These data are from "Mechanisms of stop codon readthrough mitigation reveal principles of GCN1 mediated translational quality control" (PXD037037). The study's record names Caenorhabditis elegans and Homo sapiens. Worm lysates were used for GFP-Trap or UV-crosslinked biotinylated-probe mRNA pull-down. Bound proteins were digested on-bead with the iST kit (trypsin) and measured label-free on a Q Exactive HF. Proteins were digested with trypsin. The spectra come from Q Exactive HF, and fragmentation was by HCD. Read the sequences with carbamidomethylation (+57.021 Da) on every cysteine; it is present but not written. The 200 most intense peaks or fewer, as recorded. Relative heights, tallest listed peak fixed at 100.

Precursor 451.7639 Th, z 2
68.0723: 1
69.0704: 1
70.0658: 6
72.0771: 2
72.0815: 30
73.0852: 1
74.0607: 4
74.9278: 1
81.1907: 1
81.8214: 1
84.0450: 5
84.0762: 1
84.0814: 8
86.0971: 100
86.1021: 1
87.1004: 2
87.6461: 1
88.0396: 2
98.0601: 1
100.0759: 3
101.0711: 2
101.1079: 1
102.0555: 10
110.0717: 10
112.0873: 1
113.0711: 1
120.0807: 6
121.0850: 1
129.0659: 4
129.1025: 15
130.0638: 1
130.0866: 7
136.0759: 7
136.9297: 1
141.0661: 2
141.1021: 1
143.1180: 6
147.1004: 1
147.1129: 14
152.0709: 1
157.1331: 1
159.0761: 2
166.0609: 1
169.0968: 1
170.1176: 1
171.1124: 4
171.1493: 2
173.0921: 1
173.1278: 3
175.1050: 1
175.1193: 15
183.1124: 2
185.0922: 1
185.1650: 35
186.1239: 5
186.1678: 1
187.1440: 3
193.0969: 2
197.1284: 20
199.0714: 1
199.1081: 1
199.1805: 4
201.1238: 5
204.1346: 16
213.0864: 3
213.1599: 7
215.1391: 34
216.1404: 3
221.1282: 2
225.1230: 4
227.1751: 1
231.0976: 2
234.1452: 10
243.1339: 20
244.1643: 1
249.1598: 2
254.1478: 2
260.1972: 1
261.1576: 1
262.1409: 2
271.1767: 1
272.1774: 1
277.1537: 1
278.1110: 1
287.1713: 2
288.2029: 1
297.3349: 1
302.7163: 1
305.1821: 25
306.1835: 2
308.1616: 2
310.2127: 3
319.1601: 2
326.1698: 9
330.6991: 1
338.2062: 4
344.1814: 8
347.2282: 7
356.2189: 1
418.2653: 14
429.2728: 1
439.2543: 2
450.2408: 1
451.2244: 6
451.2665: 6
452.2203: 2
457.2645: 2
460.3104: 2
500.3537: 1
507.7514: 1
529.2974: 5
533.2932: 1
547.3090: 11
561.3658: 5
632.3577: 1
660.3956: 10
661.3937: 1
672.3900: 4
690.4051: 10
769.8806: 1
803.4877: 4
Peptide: ELLEITGK, 0.99
Elemental formula: C40H71N9O14 | Matched intensity: 54% | Bonds covered: 6 of 7 | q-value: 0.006 | Protein's organism: Caenorhabditis elegans | Measured neutral mass: 901.513 Da
Marked peaks:
imm. T: 74.0607
imm. E-H2O: 84.0450
imm. K-NH3: 84.0814
imm. L/I: 86.0971
imm. L/I 13C: 87.1004
imm. K: 101.1079
a1: 102.0555
y1-H2O: 129.1025
y1-NH3: 130.0866
int. TG-H2O: 141.0661
y1: 147.1129
int. TG: 159.0761
y2-H2O: 186.1239
int. LL-CO: 199.1805
y4-NH3++: 201.1238
y2: 204.1346
a2: 215.1391
a2 13C: 216.1404
b2-H2O: 225.1230
int. LL: 227.1751
b2: 243.1339
y3-H2O: 287.1713
y3: 305.1821
y3 13C: 306.1835
int. EIT-H2O: 326.1698
y6++: 330.6991
b3-H2O: 338.2062
int. EIT: 344.1814
b3: 356.2189
y4: 418.2653
int. LEIT: 457.2645
y5-H2O: 529.2974
y5: 547.3090
y6: 660.3956
y6 13C: 661.3937
Likely also present: VIETLLSK, charge 2, m/z 451.78; its peaks: b2 213.1599, y2 234.1452, y3 347.2282, y4 460.3104, y6 690.4051, y7 803.4877